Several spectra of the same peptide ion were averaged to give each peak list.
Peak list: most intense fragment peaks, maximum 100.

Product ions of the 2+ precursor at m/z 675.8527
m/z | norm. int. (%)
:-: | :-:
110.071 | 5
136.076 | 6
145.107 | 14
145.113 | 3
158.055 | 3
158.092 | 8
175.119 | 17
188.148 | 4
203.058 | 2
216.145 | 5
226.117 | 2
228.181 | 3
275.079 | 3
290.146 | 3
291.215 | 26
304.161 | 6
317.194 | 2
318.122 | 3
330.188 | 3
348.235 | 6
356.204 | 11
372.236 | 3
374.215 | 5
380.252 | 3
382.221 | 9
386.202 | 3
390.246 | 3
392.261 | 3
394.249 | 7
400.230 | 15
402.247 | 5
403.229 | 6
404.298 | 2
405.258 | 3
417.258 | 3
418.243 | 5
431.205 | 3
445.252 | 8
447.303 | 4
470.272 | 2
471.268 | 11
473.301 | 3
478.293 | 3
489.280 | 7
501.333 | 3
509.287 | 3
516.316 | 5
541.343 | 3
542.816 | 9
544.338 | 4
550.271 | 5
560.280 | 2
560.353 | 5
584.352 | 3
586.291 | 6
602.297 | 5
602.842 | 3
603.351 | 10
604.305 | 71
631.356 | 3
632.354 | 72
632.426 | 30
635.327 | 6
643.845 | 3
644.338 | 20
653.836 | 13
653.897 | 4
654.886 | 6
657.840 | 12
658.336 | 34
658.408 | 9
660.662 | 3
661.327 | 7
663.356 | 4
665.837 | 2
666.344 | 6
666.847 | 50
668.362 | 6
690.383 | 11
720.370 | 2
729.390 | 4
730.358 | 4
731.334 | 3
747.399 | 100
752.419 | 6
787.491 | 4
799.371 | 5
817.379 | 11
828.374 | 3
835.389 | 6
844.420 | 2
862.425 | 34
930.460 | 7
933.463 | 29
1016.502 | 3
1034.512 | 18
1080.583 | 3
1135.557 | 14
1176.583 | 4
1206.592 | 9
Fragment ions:
ion	m/z
y1	175.119
y2	290.146
y3	403.229
y4	516.316
y5	603.351
y6	690.383
y7	747.399
y8	862.425
y9	933.463
y10	1034.512
y11	1135.557
b1	216.145
b2	317.194
b3	418.243
b4	489.280
b5	604.305
b6	661.327
b8	835.389
b11	1176.583
y1-NH3	158.092
y3-NH3	386.202
y7-H2O	729.390
y8-H2O	844.420
y10-H2O	1016.502
b3-H2O	400.230
b4-H2O	471.268
b5-H2O	586.291
b8-H2O	817.379
b9-H2O	930.460
a3	390.246
precursor-H2O++	666.847
whole tag	145.107
ID: [iTRAQ4plex]-ATTADGSSILDR
Posterior probability: 0.99
Other contenders: n/a
Modifications: an iTRAQ 4-plex tag on the N-terminus
Formula: C52[13C]3H95N16[15N]O22
Share of listed intensity explained: 51%
Order not shown by the fragments: none

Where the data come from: The material is from Plasmodium falciparum. Frag. method: HCD.